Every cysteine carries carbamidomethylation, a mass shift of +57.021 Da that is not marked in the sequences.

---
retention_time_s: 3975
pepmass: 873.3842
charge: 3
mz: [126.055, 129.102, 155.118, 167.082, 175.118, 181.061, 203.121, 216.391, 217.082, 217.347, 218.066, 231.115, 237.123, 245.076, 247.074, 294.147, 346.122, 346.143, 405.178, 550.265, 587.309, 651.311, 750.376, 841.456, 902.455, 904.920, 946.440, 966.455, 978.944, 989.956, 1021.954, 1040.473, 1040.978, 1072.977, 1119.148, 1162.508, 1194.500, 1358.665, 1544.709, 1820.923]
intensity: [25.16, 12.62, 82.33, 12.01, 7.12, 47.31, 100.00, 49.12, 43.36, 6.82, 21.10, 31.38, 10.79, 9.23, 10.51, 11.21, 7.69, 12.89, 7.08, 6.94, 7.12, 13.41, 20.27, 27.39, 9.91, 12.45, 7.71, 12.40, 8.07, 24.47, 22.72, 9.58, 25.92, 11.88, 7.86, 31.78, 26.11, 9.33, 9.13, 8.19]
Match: VMDETSM(+15.99)TYGETYKSEVTGAQM(+15.99)K (high, 99%)
Modifications: oxidation on M7 and oxidation on M22
Elemental formula: C108H172N26O43S3
Monoisotopic mass: 2617.1234 Da
Precursor mass error: +2.8 ppm
Share of listed intensity explained: 47%
Bonds covered: 11 of 22
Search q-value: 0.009
Neutral mass: 2617.131 Da
Residues the ladder does not order: V1-M2, E4-T5, S6-M7, T8-Y9, G10-E11, T12-K14, S15-E16, G19-Q21, M22-K23
Ions assigned: y2 294.147 | y5 550.265 | y6 651.311 | y7 750.376 | y9 966.455 | y12 1358.665 | y14 1544.709 | y16²⁺ 904.920 | y18²⁺ 1021.954 | y21²⁺ 1194.500 | b2 231.115 | b3 346.143 | y1-H2O 129.102 | y3-NH3 405.178 | y6-CH4SO 587.309 | y9-CH4SO 902.455 | y18-CH4SO²⁺ 989.956 | y21-CH4SO²⁺ 1162.508 | a2 203.121 | DET internal 346.122

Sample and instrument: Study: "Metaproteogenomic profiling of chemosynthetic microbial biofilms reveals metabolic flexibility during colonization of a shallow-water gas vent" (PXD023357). Enzyme: trypsin.